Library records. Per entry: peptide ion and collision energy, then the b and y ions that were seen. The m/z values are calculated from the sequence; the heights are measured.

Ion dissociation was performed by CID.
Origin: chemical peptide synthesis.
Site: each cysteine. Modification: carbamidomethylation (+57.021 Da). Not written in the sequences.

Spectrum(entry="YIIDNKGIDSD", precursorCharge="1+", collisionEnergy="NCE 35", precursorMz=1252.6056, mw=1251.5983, mz=np.array([1119.5681, 1032.5360, 976.4582, 917.5091, 863.3741, 804.4250, 748.3472, 747.4036, 634.3043, 619.3086, 506.2093, 505.2657]), y=np.array([29, 100, 19, 37, 19, 19, 38, 13, 14, 3, 2, 3]), ann=["b10+", "b9+", "y9+", "b8+", "y8+", "b7+", "y7+", "b6+", "y6+", "b5+", "y5+", "b4+"])

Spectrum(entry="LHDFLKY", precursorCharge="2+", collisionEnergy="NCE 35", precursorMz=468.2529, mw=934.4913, mz=np.array([822.4145, 754.4246, 685.3555, 626.3297, 570.3286, 513.2456, 423.2602, 411.7109, 377.7159, 366.1772, 343.1814, 313.6685, 310.1761, 251.1503, 182.0812]), y=np.array([4, 80, 98, 100, 19, 11, 5, 97, 37, 20, 5, 1, 16, 73, 79]), ann=["y6+", "b6+", "y5+", "b5+", "y4+", "b4+", "y3+", "y6++", "b6++", "b3+", "y5++", "b5++", "y2+", "b2+", "y1+"])

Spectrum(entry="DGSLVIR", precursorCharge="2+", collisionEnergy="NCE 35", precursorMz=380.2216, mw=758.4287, mz=np.array([587.3875, 585.3243, 500.3555, 472.2402, 387.2714, 373.1718, 322.7081, 294.1974, 288.2030, 260.0877, 175.1190, 173.0557]), y=np.array([25, 10, 65, 30, 100, 30, 5, 5, 45, 35, 15, 15]), ann=["y5+", "b6+", "y4+", "b5+", "y3+", "b4+", "y6++", "y5++", "y2+", "b3+", "y1+", "b2+"])